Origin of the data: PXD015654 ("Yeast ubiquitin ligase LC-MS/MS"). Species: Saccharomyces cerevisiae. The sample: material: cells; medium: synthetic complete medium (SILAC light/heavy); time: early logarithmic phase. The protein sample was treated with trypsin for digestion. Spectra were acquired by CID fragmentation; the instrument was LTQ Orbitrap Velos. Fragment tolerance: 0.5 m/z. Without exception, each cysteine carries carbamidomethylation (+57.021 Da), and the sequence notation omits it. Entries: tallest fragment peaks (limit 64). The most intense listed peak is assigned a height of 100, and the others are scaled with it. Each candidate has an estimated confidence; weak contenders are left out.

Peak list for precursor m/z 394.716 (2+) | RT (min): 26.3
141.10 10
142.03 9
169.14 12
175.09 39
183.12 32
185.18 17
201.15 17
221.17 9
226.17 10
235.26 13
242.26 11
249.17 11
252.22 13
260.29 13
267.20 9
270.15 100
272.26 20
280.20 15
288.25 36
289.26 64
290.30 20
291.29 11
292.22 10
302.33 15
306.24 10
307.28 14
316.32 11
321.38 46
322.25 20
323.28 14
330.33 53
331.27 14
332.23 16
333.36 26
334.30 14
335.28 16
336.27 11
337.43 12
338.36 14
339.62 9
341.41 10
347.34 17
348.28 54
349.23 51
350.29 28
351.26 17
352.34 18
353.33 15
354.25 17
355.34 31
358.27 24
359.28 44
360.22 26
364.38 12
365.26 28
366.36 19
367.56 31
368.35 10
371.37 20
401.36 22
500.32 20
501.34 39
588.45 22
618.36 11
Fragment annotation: 175.09 y1 | 183.12 b2-H2O | 201.15 b2 | 260.29 a3 | 270.15 b3-H2O | 272.26 y2-NH3 | 288.25 b3 | 289.26 y2 | 330.33 y6 2+ | 401.36 b4 | 500.32 b5 | 501.34 y4 | 588.45 y5
Likeliest peptide: (ac)-SASLVNR (firm, 99%)
Formula: C32H57N11O12; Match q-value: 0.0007; Protein: LAS seventeen-binding protein 1 (LSB1, P53281); Protein positions: 2-8; Species: Saccharomyces cerevisiae; Residues the ladder does not order: none